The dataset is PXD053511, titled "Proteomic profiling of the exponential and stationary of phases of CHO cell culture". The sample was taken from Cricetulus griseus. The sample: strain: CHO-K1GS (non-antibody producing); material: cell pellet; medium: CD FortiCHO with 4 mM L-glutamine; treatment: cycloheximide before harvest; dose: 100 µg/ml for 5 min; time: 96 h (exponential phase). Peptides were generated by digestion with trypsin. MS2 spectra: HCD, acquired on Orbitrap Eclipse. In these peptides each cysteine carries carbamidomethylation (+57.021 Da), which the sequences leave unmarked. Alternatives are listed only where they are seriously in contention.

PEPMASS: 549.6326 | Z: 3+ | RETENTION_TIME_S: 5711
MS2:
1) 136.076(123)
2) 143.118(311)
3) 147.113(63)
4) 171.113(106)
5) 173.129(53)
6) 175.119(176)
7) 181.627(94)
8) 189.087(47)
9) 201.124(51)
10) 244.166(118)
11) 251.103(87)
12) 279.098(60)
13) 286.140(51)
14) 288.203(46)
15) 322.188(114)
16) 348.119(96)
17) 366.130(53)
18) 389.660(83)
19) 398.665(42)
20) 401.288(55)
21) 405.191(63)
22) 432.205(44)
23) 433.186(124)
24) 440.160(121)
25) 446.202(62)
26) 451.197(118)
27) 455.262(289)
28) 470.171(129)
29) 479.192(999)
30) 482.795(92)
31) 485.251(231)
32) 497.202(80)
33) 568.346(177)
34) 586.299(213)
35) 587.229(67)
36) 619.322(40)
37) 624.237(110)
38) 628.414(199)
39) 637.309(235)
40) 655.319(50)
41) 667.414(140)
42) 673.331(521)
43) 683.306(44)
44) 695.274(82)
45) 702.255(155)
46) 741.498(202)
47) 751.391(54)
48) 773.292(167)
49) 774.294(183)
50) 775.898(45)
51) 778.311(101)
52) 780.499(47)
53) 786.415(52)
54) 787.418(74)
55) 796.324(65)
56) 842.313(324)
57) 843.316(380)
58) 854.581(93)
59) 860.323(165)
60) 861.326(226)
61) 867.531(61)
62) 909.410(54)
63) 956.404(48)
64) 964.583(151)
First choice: GIDYSFPSLVLPNPK [very high, 99%]
Error: +2.7 ppm
Bonds covered: 10 of 14
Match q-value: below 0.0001
Source protein: MKI67 FHA domain-interacting nucleolar phosphoprotein (Nifk, G3H134)
Fragment assignments: 147.113 -> y1 +K | 244.166 -> y2 +P | 455.262 -> y4 +PN | 568.346 -> y5 +L | 667.414 -> y6 +V | 780.499 -> y7 +L | 867.531 -> y8 +S | 964.583 -> y9 +P | 482.795 -> y9++ | 171.113 -> b2 +GI | 286.140 -> b3 +D | 683.306 -> b6 +YSF | 143.118 -> a2 | 348.119 -> internal DYS-H2O | 366.130 -> internal DYS | 136.076 -> imm(Y)